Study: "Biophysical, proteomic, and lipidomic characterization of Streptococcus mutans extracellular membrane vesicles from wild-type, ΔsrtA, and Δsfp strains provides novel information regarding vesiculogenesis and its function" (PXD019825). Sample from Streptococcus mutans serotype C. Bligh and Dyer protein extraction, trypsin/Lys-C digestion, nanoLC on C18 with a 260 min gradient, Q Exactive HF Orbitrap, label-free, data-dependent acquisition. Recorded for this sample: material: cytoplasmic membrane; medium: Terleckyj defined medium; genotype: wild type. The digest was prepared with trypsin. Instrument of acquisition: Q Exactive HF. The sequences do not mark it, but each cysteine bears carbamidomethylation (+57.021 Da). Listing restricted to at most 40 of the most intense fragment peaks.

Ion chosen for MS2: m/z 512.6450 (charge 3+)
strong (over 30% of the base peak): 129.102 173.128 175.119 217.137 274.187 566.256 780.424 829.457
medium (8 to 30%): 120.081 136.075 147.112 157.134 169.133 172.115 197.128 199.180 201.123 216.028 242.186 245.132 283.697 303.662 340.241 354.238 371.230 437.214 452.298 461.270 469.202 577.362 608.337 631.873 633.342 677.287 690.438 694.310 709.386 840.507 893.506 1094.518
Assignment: RRPAILPVVMEVR
Est. probability: 0.90
Chemical formula: C68H122N22O16S
Share of listed intensity explained: 21%
Bond coverage: 4 of 12
Protein's organism: Streptococcus mutans
Neutral mass: 1534.913 Da
Order not shown by the fragments: R1-L6, P7-V8, V9-E11
Marked peaks:
175.119 y1
829.457 y7
274.187 y2
633.342 y5
631.873 b11++
354.238 b6++
577.362 b5-NH3
690.438 b6-NH3
452.298 b8++